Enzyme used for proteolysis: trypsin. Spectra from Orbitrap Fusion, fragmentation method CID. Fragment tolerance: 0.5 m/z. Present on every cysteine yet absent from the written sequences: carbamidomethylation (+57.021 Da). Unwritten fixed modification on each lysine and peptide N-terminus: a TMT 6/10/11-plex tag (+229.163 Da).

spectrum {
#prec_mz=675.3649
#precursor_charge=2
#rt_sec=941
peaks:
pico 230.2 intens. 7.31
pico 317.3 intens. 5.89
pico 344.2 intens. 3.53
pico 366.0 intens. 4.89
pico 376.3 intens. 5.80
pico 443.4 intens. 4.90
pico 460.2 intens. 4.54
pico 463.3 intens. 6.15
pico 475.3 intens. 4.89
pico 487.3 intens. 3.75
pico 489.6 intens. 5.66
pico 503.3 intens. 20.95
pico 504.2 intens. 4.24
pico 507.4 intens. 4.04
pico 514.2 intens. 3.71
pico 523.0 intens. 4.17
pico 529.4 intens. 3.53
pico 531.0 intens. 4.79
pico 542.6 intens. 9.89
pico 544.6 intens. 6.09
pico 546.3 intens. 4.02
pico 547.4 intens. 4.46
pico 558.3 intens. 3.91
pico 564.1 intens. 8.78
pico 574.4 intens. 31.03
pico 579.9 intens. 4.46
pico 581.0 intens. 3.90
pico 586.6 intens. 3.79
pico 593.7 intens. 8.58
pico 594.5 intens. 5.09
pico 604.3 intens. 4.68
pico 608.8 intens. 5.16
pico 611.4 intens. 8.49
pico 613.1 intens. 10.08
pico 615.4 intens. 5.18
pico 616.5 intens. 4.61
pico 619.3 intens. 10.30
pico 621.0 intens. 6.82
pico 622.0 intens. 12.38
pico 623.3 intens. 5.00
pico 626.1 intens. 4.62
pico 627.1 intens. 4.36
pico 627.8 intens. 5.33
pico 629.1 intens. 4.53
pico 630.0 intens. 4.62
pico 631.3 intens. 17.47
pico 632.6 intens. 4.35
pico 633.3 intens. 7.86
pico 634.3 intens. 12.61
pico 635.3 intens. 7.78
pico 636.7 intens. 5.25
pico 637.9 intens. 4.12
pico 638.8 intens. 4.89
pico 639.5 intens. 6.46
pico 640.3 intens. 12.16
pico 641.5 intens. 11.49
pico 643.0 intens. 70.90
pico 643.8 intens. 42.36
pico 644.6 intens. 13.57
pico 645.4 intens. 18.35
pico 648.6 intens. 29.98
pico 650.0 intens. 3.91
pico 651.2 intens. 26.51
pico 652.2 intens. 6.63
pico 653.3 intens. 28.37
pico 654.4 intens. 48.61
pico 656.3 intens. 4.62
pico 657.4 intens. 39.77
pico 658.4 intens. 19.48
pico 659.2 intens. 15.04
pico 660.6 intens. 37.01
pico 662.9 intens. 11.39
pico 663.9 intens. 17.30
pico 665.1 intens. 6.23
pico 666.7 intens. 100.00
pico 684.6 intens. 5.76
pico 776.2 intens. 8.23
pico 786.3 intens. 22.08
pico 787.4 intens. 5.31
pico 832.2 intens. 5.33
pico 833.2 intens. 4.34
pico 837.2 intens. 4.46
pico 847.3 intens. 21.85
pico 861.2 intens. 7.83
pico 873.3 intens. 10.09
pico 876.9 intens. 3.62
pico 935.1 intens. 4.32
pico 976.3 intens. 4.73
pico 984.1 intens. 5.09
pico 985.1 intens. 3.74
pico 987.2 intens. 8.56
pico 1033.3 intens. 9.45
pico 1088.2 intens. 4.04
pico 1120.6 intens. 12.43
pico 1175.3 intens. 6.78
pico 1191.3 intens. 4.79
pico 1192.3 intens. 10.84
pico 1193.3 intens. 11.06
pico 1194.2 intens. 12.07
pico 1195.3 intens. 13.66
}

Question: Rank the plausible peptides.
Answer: SGEAVISNTSR
Probability: 99%

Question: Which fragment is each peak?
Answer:
- precursor-H2O^2, 666.7
- b4, 574.4
- b6, 786.3
- y8, 847.3
- b3, 503.3
- b7, 873.3
- y10, 1033.3
- y5, 564.1
- y7, 776.2
- b1, 317.3
- b6+i, 787.4
- a3, 475.3
- y9, 976.3
- y4-NH3, 460.2
- b3+i, 504.2

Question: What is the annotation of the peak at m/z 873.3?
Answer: The annotation at m/z 873.3 is b7, which stands for the first 7 residues (SGEAVIS), charge 1+.